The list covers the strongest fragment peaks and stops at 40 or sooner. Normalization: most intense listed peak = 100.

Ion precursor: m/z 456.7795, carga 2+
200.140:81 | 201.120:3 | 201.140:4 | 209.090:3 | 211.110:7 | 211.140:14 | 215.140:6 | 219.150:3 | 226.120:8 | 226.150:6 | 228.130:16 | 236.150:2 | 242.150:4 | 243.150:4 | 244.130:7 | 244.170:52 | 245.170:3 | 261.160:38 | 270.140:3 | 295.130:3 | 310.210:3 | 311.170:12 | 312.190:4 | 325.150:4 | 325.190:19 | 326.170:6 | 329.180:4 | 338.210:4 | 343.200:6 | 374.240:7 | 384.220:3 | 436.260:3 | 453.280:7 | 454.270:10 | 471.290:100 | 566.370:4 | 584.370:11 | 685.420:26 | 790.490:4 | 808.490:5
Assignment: NLTLPLNK (confidence 99%)
Formula: C41H73N11O12
Monoisotopic mass: 911.5440 Da
Error: +0.5 ppm
Intensity explained: 66%
Bond coverage: 5 of 7
From protein: NAD kinase 2, mitochondrial (Nadk2, Q1HCL7)
Location: 326-333
Order not fixed by the main ion series: N1-L2, N7-K8
Fragment assignments: 200.140: a2 | 211.110: b2-NH3 | 215.140: internal LT | 228.130: b2 | 236.150: y4^2+ | 244.130: y2-NH3 | 261.160: y2 | 311.170: b3-H2O | 312.190: internal TLP | 329.180: b3 | 374.240: y3 | 453.280: y4-H2O | 454.270: y4-NH3 | 471.290: y4 | 584.370: y5 | 685.420: y6

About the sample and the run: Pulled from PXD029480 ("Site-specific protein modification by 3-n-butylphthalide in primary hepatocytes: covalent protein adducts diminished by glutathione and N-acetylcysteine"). The analysed material came from Rattus norvegicus. Proteolytic enzyme: trypsin. Instrument for these spectra: Q Exactive HF-X.